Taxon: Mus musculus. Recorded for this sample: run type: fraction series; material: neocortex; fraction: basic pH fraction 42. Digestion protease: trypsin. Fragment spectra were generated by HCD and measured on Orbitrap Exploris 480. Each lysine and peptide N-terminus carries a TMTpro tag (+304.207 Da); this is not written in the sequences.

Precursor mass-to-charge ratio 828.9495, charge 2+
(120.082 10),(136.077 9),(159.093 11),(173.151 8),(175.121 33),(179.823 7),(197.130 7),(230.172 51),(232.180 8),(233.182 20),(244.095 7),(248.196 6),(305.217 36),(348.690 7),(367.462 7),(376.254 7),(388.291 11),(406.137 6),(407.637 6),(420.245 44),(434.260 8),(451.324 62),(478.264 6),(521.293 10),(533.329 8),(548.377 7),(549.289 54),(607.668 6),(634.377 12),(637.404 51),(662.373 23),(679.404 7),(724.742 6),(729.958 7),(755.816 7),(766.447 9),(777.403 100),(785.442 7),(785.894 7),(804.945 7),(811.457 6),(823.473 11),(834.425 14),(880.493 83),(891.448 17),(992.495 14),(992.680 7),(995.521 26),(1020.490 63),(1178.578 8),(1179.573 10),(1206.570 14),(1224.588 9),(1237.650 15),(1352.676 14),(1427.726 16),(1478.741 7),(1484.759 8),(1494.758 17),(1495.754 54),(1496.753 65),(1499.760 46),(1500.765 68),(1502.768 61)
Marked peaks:
451.324  y1
637.404  y2
766.447  y3
823.473  y4
880.493  y5
995.521  y6
1237.650  y8
420.245  b1
549.289  b2
662.373  b3
777.403  b4
834.425  b5
891.448  b6
1020.490  b7
1206.570  b8
521.293  a2
634.377  a3
992.495  a7
1178.578  a8
244.095  GGE internal
159.093  Imm-W
305.217  whole tag
1179.573  a8+i
Best candidate: DELDGGEWK
Reliability: confident
Modifications: only the fixed ones | Elemental formula: C61[13C]14H115N13[15N]4O24 | Calculated mass: 1655.8652 Da | Precursor error: +11.6 ppm | Explained intensity: 51% | Order taken from the database: none